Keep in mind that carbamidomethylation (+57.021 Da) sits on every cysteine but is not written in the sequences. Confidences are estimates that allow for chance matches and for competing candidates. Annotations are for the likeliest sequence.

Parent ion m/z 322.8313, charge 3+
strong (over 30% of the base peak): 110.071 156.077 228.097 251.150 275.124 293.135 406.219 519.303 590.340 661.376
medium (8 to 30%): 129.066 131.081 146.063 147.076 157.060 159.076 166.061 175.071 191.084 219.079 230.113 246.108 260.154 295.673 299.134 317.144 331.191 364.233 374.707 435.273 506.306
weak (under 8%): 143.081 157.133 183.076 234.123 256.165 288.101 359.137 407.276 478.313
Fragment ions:
275.124 → y2-H2O
156.077 → y1
590.340 → y5
293.135 → y2
406.219 → y3
110.071 → imm H
519.303 → y4
228.097 → internal SSA-H2O
661.376 → y6
251.150 → internal IH
157.060 → internal SS-H2O
147.076 → internal SS-CO
131.081 → internal SA-CO
159.076 → internal SA
364.233 → internal LIH
317.144 → internal SSAA
175.071 → internal SS
246.108 → internal SSA
435.273 → internal ALIH
191.084 → a2
230.113 → internal SAA
295.673 → y5++
331.191 → y6++
260.154 → y4++
219.079 → b2
374.707 → y7++
359.137 → b4-H2O
288.101 → b3-H2O
256.165 → internal AAL
143.081 → internal AA
Sequence: MSSAALIHH
Confidence in the match: 99%
Runners-up: nothing close
PTMs: none
Chemical formula: C41H67N13O12S
Monoisotopic mass: 965.4753 Da
Backbone bonds with an ion: 7 of 8
From protein: 4-hydroxy-2-oxoglutarate aldolase, mitochondrial (HOGA1, Q86XE5)
Residues: 145-153
Protein's organism: Homo sapiens
Observed mass: 965.472 Da

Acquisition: The specimen is from Homo sapiens. Which fragmentation method? HCD.